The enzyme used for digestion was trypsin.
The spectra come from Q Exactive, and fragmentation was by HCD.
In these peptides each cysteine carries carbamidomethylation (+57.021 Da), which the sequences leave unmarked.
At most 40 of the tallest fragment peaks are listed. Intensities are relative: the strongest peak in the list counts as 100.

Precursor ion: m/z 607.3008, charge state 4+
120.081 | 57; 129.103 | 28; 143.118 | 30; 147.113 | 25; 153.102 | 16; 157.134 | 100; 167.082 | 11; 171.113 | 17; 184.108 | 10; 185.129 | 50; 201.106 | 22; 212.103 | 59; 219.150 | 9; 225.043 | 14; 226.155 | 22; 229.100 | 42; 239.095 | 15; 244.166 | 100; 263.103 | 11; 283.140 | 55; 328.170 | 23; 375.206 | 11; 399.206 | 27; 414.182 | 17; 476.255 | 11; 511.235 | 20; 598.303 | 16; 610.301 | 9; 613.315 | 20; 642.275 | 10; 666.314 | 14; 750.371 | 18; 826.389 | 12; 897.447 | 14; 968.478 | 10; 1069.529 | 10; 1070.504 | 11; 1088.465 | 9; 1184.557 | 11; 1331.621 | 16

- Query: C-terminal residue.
  It is lysine (K).

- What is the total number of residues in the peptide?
  Its length is 22 residues.

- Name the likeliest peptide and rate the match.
  AIMPNAPMVAVFDTAFHHTMPK
Confidence in the match: 99%
Other possibilities: none found

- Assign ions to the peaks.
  {"immonium F": 120.081, "y1-H2O": 129.103, "internal VA-CO": 143.118, "y1": 147.113, "a2": 157.134, "internal VA": 171.113, "internal PN-CO": 184.108, "b2": 185.129, "internal MP-CO": 201.106, "internal PN": 212.103, "y2-H2O": 226.155, "internal MP": 229.100, "y2": 244.166, "internal FD": 263.103, "internal PNA": 283.140, "internal PMV": 328.170, "y3": 375.206, "internal APMV": 399.206, "internal MPNA": 414.182, "y4": 476.255, "internal PNAPM": 511.235, "b6": 598.303, "y16^3": 610.301, "y5": 613.315, "y11^2": 666.314, "y6": 750.371, "b8": 826.389, "y7": 897.447, "y8": 968.478, "y9": 1069.529, "y10": 1184.557, "y11": 1331.621}

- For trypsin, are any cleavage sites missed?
  None present.

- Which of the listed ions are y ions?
  y1, y2, y3, y4, y5, y6, y7, y8, y9, y10, y11 and y16.

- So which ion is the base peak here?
  m/z 244.166 is labelled y2, which refers to the last 2 residues (PK), charge 1+.

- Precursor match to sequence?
  The theoretical m/z is 607.3009, which gives an error of -0.2 ppm.